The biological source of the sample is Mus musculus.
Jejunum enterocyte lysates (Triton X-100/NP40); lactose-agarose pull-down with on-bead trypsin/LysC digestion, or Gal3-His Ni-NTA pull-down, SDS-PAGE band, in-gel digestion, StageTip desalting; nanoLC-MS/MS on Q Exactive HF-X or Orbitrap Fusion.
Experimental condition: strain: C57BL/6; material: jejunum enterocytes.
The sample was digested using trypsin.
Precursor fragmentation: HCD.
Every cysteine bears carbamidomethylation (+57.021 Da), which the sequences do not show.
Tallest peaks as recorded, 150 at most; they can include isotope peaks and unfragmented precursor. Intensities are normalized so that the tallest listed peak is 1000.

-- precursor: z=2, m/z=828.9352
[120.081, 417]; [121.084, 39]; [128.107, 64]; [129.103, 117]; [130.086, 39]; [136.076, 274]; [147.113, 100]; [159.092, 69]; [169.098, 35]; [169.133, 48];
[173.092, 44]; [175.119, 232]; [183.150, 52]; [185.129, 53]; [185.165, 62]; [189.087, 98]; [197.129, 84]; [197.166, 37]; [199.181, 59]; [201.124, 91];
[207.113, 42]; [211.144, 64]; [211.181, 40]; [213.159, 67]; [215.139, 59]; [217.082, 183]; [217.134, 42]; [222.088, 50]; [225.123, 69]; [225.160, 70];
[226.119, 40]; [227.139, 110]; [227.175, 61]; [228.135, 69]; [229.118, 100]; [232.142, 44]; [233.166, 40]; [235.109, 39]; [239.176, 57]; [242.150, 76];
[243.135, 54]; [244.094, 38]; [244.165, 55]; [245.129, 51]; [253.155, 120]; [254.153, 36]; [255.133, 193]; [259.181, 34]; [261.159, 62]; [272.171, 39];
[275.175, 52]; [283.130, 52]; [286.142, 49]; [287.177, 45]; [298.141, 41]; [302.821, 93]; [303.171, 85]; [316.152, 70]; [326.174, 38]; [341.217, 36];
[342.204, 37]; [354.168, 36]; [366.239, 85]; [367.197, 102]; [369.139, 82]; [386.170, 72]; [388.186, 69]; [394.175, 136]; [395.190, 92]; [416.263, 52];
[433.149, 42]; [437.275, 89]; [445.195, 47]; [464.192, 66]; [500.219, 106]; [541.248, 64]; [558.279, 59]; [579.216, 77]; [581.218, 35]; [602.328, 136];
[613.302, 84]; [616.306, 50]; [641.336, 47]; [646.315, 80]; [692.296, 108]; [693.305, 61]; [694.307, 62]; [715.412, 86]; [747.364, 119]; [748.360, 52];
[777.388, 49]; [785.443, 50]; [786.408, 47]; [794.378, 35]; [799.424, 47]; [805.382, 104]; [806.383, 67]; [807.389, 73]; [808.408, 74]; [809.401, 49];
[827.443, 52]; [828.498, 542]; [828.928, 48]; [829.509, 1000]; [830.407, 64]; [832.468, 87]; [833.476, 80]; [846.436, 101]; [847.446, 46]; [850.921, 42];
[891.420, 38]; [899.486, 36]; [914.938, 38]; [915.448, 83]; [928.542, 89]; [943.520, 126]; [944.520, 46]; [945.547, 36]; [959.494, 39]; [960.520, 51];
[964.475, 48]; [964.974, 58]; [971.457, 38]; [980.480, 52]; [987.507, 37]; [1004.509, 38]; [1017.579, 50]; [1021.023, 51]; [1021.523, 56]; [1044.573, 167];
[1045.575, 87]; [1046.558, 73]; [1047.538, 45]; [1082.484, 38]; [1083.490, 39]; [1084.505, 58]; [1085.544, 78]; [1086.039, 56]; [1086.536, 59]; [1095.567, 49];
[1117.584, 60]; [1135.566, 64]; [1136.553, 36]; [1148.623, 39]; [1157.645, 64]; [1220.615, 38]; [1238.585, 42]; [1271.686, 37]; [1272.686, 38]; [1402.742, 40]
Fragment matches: 175.12 -> y(1); 227.14 -> a(2); 255.13 -> b(2); 303.17 -> y(2); 386.17 -> b(3); 416.26 -> y(3); 500.22 -> b(4); 602.33 -> y(5); 613.30 -> b(5); 715.41 -> y(6); 943.52 -> y(8); 944.52 -> y(8) 13C; 1044.57 -> y(9); 1045.58 -> y(9) 13C; 1157.65 -> y(10); 1271.69 -> y(11); 1272.69 -> y(11) 13C; 1402.74 -> y(12)
Match: (+26)-IDMNLTDLLGELQR (fairly high)
Modifications: an acetaldehyde adduct on the N-terminus | Theoretical neutral mass: 1655.8553 Da | Error: +0.4 ppm | Bonds covered: 10 of 13 | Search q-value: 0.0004 | Neutral mass: 1655.856 Da | Order not shown by the fragments: I1-D2, D7-L8, G10-E11